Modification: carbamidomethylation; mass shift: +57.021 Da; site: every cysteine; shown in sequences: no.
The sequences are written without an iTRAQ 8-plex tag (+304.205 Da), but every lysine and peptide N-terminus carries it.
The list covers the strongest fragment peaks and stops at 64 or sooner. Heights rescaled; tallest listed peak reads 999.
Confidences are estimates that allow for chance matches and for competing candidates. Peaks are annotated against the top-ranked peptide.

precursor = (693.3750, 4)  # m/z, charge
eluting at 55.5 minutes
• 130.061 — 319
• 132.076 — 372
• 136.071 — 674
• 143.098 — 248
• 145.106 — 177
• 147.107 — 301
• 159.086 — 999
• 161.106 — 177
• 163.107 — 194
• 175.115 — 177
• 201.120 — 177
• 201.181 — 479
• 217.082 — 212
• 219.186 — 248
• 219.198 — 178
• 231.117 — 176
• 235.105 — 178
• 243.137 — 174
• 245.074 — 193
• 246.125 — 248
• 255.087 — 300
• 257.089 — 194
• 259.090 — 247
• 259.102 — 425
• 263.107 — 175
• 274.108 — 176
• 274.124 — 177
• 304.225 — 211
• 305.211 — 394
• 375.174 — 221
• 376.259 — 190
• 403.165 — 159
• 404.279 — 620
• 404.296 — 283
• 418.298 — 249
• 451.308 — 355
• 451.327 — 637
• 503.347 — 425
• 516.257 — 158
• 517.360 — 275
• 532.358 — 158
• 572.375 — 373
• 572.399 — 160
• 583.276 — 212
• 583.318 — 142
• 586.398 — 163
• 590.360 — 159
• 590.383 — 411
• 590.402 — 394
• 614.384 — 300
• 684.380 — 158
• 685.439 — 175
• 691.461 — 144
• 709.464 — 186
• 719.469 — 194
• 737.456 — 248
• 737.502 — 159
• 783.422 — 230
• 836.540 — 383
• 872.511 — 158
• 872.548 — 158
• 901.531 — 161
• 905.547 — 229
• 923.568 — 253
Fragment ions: 451.33 y1 +K | 614.38 y2 +Y | 404.28 b1 +V | 503.35 b2 +V | 590.38 b3 +S | 737.46 b4 +F | 923.57 b6 +VS | 572.38 b3-H2O | 905.55 b6-H2O | 403.17 int SWE
Putative peptide: VVSFVSWELFNEQSEAYK
Probability correct: 90%
PTMs: only the fixed ones
Monoisotopic mass: 2769.4475 Da
Mass error: +8.4 ppm
Explained intensity: 21%
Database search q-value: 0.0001
Measured neutral mass: 2769.471 Da

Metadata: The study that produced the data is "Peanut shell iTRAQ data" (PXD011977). The sample under study is from Arachis hypogaea. Recorded for this sample: run type: fraction series; material: shell; extract: high-pH reversed-phase peptide fraction; itraq channels: mixed treatment conditions. Proteins were proteolysed with trypsin. MS used: TripleTOF 5600.